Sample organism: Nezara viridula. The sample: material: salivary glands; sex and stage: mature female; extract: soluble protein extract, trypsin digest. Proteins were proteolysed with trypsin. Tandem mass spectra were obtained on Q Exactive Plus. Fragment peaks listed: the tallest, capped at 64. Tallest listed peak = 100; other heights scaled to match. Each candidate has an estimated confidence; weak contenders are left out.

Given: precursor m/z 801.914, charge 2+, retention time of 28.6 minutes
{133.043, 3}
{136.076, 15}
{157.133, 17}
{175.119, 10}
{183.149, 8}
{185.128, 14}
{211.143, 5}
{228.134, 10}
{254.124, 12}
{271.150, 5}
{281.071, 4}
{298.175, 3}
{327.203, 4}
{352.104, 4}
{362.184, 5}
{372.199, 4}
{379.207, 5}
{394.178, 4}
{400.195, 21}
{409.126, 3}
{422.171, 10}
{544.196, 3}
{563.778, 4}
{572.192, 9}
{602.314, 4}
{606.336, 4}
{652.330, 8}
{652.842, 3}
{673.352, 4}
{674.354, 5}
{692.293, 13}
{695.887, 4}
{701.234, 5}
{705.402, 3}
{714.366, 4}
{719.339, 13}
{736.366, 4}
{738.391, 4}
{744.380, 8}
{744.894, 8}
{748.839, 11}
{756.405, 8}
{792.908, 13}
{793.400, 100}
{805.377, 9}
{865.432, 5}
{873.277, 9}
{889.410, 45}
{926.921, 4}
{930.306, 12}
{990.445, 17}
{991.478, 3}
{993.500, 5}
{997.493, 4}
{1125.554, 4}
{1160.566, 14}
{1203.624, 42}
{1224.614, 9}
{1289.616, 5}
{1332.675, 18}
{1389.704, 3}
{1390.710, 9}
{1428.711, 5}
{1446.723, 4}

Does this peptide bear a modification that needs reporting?
Yes. To be listed: carbamidomethylation on C7.

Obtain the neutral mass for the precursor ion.
1601.813 Da, from (m/z − 1.00728) × 2.

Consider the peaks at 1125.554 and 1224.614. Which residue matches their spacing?
The two peaks differ by 99.060; this matches valine (V), residue mass 99.068.

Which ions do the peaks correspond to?
| m/z | ion |
|---|---|
| 175.119 | y1 +R |
| 379.207 | y3 +FG |
| 606.336 | y5 +QV |
| 705.402 | y6 +V |
| 865.432 | y7 +C(cam) |
| 993.500 | y8 +Q |
| 1203.624 | y10 +PI |
| 602.314 | y10^2 |
| 1332.675 | y11 +E |
| 744.894 | y12^2 +R |
| 271.150 | b2 +NR |
| 400.195 | b3 +E |
| 738.391 | b6 +PIQ |
| 997.493 | b8 +C(cam)V |
| 1125.554 | b9 +Q |
| 1224.614 | b10 +V |
| 1428.711 | b12 +FG |
| 362.184 | y3-NH3 |
| 736.366 | y12-NH3^2 |
| 254.124 | b2-NH3 |
| 372.199 | a3 |
| 792.908 | precursor-H2O^2 |
| 793.400 | precursor-NH3^2 |
| 183.149 | int(PI-CO) |
| 211.143 | int(PI) |
| 228.134 | int(VQ) |
| 327.203 | int(VQV) |
| 133.043 | C(cam) immonium |

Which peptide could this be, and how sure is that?
NREPIQC(cam)VQVFGR
Certainty: 99%
Also possible: none

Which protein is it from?
Small ribosomal subunit protein uS9 (NEZAVI_LOCUS3008, A0A9P0H215), residues 9 to 21.

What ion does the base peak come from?
The peak at m/z 793.400 is the ion precursor-NH3^2, which here means the whole peptide after loss of ammonia.

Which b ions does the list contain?
b2, b3, b6, b8, b9, b10 and b12.